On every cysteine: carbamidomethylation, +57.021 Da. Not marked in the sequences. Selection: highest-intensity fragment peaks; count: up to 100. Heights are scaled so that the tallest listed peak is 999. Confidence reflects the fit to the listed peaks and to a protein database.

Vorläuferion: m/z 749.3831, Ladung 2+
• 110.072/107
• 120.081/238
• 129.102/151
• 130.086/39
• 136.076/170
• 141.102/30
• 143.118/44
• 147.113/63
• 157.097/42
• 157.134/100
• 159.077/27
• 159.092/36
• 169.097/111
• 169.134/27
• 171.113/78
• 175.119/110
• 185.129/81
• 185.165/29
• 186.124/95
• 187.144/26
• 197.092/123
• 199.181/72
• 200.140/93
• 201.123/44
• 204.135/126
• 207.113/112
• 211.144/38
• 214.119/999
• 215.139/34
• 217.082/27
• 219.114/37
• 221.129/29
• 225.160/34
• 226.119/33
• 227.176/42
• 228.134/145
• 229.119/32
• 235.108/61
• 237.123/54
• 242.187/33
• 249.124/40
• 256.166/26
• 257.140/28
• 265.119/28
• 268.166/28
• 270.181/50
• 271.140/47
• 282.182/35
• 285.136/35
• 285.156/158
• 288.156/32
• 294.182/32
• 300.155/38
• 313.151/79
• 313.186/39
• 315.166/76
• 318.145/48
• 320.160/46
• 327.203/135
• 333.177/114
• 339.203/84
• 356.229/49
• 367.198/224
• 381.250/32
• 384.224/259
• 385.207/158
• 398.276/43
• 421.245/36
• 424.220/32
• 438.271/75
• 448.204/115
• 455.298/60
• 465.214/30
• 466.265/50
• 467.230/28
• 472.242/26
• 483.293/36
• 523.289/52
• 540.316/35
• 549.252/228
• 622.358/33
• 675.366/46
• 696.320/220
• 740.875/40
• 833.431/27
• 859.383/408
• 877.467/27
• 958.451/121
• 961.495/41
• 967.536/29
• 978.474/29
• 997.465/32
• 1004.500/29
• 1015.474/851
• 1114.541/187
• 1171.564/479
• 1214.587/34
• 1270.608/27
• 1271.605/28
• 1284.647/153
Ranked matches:
1) VNLGVGVYFTDEGK | high
Mods: none
Elemental formula: C68H104N16O22
Theoretical neutral mass: 1496.7511 Da
Precursor mass error: +0.4 ppm
Matched intensity: 73%
Protein: Aminotransferase (tyrB1, Q0KCH9)
Residues: 31-44
Organism: Cupriavidus necator
Residues whose order the peaks leave open: V1-N2
Peak identities: 214.119: b2; 1015.474: y9; 1171.564: y11; 859.383: y7; 384.224: b4; 120.081: Imm-F; 549.252: y5; 367.198: b4-NH3; 696.320: y6; 1114.541: y10; 136.076: Imm-Y; 285.156: internal NLG; 1284.647: y12; 129.102: y1-H2O; 228.134: internal NL; 327.203: b3; 204.135: y2; 197.092: b2-NH3; 958.451: y8; 448.204: y4; 333.177: y3; 186.124: a2; 200.140: internal NL-CO; 171.113: internal LG; 315.166: y3-H2O; 147.113: y1; 455.298: a5; 523.289: b6-NH3; 270.181: internal LGV; 466.265: b5-NH3; 356.229: a4; 320.160: internal GVY; 143.118: internal LG-CO; 157.097: internal GV; 249.124: internal FT; 740.875: prec-NH3++; 130.086: y1-NH3; 313.186: internal GVGV; 483.293: b5; 540.316: b6; 622.358: b7-NH3; 997.465: y9-H2O; 221.129: internal FT-CO; 467.230: internal GVYF; 217.082: internal TD; 256.166: internal VGV

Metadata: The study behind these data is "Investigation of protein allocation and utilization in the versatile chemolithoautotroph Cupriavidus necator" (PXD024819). The origin of the sample is Cupriavidus necator H16. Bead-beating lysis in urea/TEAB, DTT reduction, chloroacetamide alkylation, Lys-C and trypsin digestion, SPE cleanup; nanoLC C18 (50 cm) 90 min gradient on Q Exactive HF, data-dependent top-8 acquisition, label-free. Recorded for this sample: strain: H16 (DSM 428); genome: GCA_000009285.2; material: whole cells; setting: chemostat steady state; medium: minimal medium, ammonium limitation (fructose carbon source); dilution rate: 0.25 per hour. The digesting enzyme was trypsin. Acquired on Q Exactive HF with HCD.